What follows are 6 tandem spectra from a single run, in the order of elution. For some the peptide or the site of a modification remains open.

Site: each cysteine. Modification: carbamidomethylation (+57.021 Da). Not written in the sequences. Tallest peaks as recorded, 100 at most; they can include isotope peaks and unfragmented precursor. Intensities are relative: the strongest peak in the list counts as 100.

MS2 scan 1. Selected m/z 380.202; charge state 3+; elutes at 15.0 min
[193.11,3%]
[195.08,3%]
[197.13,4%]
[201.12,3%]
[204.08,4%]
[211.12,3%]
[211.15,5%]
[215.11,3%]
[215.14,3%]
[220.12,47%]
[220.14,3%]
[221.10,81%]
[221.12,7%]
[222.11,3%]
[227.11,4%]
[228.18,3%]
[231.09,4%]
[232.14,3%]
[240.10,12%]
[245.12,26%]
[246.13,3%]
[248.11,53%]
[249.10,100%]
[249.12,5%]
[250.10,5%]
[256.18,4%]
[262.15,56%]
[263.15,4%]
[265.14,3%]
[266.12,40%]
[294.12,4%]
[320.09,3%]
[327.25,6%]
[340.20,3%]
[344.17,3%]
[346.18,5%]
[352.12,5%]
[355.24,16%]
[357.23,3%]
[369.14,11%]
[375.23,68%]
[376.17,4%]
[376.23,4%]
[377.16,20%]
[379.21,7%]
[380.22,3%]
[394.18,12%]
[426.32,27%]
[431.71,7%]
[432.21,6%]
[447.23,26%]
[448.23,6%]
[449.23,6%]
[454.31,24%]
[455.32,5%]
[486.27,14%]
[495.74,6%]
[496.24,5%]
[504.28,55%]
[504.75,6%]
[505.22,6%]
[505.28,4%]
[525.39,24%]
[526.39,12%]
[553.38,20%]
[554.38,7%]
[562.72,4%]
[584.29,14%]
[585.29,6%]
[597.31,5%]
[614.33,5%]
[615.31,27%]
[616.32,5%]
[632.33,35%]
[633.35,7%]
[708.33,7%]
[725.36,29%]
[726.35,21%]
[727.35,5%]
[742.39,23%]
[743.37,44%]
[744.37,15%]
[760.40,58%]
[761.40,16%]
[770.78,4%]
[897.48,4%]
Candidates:
* LQHQQELSR, probability 0.99
Bond coverage: 6 of 8
Taxon: Leishmania mexicana
Precursor neutral mass: 1137.584 Da
Peak annotations: 375.23 is y3 | 760.40 is y6 | 262.15 is y2 | 504.28 is y4 | 743.37 is y6-NH3 | 632.33 is y5 | 615.31 is y5-NH3 | 245.12 is y2-NH3 | 742.39 is y6-H2O | 761.40 is y6 13C | 744.37 is y6-NH3 13C | 486.27 is y4-H2O | 394.18 is int. QHQ | 449.23 is y7(2+) | 504.75 is y8-NH3(2+) | 614.33 is y5-H2O | 616.32 is y5-NH3 13C | 505.28 is y4 13C | 263.15 is y2 13C | 376.23 is y3 13C | 357.23 is y3-H2O | 246.13 is y2-NH3 13C

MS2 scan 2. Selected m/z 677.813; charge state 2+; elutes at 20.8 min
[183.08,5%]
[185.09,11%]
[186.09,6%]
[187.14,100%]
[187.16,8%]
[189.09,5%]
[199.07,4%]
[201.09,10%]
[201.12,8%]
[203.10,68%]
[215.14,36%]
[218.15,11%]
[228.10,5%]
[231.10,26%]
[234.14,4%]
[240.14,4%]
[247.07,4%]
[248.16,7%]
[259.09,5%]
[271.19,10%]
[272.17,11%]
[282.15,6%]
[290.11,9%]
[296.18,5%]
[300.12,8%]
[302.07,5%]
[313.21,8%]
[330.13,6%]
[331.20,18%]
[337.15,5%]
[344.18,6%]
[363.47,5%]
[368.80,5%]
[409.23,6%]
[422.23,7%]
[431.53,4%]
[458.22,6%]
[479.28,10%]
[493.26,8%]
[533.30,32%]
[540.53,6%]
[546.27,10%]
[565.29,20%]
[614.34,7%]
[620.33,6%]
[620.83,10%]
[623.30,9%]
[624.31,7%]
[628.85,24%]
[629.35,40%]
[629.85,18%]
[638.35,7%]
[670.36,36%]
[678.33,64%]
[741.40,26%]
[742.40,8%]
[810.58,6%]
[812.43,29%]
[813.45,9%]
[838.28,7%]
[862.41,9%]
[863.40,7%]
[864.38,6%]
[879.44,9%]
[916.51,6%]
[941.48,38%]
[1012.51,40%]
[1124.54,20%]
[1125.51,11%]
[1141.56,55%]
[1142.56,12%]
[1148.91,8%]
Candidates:
* TESTGQQFEEAK, probability 0.40
Precursor neutral mass: 1353.611 Da
Peak annotations: 203.10 is a2 | 231.10 is b2 | 1124.54 is y10 | 218.15 is y2 | 879.44 is y7 | 623.30 is y5 | 201.12 is y2-NH3 | 300.12 is b3-H2O | 458.22 is y4-H2O
Further peaks fit a co-eluting peptide: TIEAEAAHGTVTR (2+), giving 215.14 is b2 | 344.18 is b3 | 533.30 is y5 | 670.36 is y6 | 741.40 is y7 | 812.43 is y8 | 941.48 is y9 | 1012.51 is y10 | 1141.56 is y11

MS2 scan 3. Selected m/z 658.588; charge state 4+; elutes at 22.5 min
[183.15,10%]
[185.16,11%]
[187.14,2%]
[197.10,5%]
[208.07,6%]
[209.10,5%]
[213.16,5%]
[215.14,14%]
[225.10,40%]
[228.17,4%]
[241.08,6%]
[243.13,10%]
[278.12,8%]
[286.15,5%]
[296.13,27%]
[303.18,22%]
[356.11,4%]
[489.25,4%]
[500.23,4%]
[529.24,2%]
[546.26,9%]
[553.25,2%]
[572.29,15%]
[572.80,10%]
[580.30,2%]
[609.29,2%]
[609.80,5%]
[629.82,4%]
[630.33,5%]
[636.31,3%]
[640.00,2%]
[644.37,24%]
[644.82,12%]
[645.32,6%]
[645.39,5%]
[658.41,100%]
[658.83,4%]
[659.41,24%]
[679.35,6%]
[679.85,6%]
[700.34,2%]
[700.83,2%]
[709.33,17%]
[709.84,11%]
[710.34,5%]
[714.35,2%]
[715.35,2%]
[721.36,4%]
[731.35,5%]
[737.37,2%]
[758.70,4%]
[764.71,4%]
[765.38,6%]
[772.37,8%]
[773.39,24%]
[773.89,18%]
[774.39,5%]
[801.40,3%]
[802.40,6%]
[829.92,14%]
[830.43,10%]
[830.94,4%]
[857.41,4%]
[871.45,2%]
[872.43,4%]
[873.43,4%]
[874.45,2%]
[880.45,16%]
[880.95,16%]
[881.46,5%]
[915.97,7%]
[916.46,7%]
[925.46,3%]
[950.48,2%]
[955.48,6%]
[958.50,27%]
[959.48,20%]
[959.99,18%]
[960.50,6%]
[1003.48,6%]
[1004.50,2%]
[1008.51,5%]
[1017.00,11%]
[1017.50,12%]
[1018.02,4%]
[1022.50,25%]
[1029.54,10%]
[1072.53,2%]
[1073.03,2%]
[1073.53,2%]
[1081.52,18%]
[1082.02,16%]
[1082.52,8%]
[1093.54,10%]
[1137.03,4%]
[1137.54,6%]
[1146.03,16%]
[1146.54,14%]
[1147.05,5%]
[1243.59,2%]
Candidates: no confident match
Precursor neutral mass: 2630.323 Da

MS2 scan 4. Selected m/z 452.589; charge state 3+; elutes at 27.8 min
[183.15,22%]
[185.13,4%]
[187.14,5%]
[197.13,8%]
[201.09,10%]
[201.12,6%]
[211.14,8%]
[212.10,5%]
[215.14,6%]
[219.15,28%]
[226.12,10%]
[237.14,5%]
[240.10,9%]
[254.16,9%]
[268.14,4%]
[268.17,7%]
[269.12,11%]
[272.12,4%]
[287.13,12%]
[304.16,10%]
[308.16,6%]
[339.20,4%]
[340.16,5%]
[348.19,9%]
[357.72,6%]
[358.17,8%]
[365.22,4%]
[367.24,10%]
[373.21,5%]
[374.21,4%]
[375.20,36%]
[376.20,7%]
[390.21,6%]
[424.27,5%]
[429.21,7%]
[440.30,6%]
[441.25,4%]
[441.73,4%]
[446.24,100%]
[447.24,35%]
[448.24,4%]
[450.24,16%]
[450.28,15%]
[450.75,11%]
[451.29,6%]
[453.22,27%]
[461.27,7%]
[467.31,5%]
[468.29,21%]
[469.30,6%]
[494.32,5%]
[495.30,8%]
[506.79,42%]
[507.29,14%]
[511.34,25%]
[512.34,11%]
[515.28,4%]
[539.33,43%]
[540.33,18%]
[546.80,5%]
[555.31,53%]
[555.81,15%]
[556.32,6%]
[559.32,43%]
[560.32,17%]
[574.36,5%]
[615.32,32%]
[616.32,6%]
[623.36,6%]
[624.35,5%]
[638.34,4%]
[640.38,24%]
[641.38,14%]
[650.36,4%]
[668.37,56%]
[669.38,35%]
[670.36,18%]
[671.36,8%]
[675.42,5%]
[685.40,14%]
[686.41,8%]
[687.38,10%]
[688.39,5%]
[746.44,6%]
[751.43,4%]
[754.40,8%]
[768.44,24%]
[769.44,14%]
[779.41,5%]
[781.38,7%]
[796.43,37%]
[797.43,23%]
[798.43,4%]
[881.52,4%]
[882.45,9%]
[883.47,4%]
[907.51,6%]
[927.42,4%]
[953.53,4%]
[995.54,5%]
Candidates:
* FVPLQRPQGSAR, probability 0.90
Bond coverage: 5 of 11
Taxon: Leishmania mexicana
Precursor neutral mass: 1354.745 Da
Peak annotations: 555.31 is y10(2+) | 506.79 is y9(2+) | 615.32 is y6 | 219.15 is a2 | 450.24 is y8(2+) | 555.81 is y10(2+) 13C | 507.29 is y9(2+) 13C | 882.45 is y8-NH3 | 495.30 is int. PLQR | 754.40 is y7-NH3 | 390.21 is y4 | 556.32 is y10(2+) 13C2 | 308.16 is y6(2+) | 616.32 is y6 13C | 546.80 is b10-H2O(2+) | 995.54 is y9-NH3 | 441.73 is y8-NH3(2+) | 339.20 is int. PLQ

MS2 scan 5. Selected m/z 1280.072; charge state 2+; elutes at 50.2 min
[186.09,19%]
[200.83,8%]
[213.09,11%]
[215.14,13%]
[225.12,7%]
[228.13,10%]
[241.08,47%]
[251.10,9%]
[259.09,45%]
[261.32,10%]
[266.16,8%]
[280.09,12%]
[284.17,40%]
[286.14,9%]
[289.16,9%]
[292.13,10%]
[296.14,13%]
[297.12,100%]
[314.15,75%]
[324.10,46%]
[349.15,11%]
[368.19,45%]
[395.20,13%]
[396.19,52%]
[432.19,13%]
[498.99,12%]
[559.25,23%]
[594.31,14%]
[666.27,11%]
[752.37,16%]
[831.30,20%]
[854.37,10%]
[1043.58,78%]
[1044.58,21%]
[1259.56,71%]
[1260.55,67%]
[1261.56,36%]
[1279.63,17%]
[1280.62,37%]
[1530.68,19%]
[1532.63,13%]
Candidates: not identified
Precursor neutral mass: 2558.129 Da

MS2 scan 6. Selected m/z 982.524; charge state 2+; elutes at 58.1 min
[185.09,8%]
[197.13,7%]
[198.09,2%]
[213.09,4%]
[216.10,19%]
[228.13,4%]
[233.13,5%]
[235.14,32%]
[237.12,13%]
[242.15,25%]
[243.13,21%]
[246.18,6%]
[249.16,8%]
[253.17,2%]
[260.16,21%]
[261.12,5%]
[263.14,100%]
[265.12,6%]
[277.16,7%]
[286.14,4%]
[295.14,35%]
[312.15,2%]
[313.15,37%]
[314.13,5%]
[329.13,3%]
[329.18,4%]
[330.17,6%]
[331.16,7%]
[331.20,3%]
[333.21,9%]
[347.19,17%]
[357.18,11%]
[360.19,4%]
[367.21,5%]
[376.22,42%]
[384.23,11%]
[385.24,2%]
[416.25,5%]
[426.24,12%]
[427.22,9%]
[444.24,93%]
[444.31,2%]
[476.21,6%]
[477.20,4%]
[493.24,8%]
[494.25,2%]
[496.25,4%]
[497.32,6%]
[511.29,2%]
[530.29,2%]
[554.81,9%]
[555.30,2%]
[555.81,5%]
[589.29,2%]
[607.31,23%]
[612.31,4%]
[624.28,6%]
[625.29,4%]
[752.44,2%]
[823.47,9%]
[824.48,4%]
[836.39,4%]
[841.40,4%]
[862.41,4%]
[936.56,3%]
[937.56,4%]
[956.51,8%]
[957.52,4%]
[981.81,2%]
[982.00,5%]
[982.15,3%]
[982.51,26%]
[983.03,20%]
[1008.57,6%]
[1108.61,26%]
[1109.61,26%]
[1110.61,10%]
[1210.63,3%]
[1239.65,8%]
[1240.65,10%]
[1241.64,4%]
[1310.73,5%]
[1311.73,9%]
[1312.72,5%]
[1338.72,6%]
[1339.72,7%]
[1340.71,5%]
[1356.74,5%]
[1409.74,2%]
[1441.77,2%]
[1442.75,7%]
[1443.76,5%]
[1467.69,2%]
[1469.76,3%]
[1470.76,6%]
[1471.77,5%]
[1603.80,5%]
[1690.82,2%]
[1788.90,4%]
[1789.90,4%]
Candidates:
* TYETLTANLQTVVNPTKA, probability 0.55
Precursor neutral mass: 1963.033 Da
Peak annotations: 982.51 is p(2+) | 237.12 is a2 | 1339.72 is y13-NH3 | 265.12 is b2 | 1356.74 is y13 | 416.25 is y4 | 1340.71 is y13-NH3 13C | 477.20 is b4-H2O | 530.29 is y5

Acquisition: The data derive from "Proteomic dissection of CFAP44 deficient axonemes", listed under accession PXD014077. This one is from Leishmania mexicana MHOM/GT/2001/U1103. Sample conditions: strain: MHOM/GT/2001/U1103 Cas9 T7; material: flagellar skeletons (axonemes) of promastigotes; genotype: parental (Cas9 T7); extract: detergent- and salt-insoluble flagellar skeleton fraction. The enzyme used for digestion was trypsin. Spectra from Q Exactive, fragmentation method HCD.